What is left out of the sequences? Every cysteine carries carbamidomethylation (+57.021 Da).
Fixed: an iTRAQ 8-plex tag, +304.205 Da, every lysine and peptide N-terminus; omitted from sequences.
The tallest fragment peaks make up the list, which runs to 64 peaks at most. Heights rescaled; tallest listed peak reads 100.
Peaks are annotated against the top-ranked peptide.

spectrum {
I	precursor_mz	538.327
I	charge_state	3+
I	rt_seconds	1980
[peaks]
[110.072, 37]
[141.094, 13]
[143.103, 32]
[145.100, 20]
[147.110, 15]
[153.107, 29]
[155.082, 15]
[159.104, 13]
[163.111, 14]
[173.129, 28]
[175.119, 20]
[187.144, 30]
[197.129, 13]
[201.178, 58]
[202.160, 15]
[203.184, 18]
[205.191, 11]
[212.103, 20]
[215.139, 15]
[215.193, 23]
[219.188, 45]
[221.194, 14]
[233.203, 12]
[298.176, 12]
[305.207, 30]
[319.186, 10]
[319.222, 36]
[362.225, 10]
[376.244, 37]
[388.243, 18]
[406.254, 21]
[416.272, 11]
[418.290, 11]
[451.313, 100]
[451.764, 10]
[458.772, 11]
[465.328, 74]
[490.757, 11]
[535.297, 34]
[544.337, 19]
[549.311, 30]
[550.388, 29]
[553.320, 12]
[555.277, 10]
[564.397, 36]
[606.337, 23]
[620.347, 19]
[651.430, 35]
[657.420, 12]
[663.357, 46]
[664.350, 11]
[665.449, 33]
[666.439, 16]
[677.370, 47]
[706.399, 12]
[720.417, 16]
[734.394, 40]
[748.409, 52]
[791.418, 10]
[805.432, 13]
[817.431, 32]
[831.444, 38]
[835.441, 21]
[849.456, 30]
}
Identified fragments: 451.313 = y1 +K, 564.397 = y2 +L, 665.449 = y3 +T, 406.254 = b1 +T, 535.297 = b2 +E, 606.337 = b3 +A, 663.357 = b4 +G, 734.394 = b5 +A, 835.441 = b6 +T, 817.431 = b6-H2O, 706.399 = a5
Top hit: TEAGATLTLK (near certain, 99%)
Calculated monoisotopic mass: 1611.9657 Da; Explained intensity: 25%; Bond coverage: 9 of 9; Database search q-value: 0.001; Taxon: Sus scrofa

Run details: This one is from Sus scrofa domesticus. Cleavage enzyme: trypsin. The spectra come from Orbitrap Fusion, and fragmentation was by HCD.